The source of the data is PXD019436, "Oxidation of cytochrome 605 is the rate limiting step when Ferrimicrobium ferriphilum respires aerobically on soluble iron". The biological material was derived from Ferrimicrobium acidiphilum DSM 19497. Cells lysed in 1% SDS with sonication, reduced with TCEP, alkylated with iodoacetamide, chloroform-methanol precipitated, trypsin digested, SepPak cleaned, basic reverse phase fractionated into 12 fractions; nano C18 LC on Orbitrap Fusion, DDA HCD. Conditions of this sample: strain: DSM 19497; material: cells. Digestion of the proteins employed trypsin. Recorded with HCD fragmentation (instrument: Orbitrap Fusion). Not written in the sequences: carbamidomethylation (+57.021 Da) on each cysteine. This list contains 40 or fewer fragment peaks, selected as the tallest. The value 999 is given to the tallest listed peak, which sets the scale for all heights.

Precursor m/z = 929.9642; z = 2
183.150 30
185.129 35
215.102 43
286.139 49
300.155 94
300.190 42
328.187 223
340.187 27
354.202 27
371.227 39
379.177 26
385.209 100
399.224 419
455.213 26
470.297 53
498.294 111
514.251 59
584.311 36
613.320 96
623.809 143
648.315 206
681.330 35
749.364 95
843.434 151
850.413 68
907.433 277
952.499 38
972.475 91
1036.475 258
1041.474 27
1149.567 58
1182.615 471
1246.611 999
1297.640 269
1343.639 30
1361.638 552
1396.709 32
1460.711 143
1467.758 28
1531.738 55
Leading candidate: VDIAVDPIEGTTPTAM(ox)GR
Reliability: 0.99
Modifications: oxidation on M16; Cleavages seen: 12 of 17; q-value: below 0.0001; Protein: Fructose-1,6-bisphosphatase (glpX, A0A0D8FX58); Position in protein: 86-103; Protein's organism: Ferrimicrobium acidiphilum; Measured neutral mass: 1857.914 Da; Residues the ladder does not order: V1-D2, P13-A15, M16-R18
Fragment annotation: 185.129 -> int IA; 215.102 -> b2; 286.139 -> int AVD; 300.155 -> int DIA; 300.190 -> a3; 328.187 -> b3; 340.187 -> int PIE; 371.227 -> a4; 379.177 -> y3; 399.224 -> b4; 455.213 -> int DPIE; 470.297 -> a5; 498.294 -> b5; 613.320 -> b6; 623.809 -> y12^2; 648.315 -> y6; 681.330 -> y13^2; 749.364 -> y7; 843.434 -> y9-64; 850.413 -> y8; 907.433 -> y9; 952.499 -> b9; 972.475 -> y10-64; 1036.475 -> y10; 1149.567 -> y11; 1182.615 -> y12-64; 1246.611 -> y12; 1297.640 -> y13-64; 1343.639 -> y13-18; 1361.638 -> y13; 1396.709 -> y14-64; 1460.711 -> y14; 1531.738 -> y15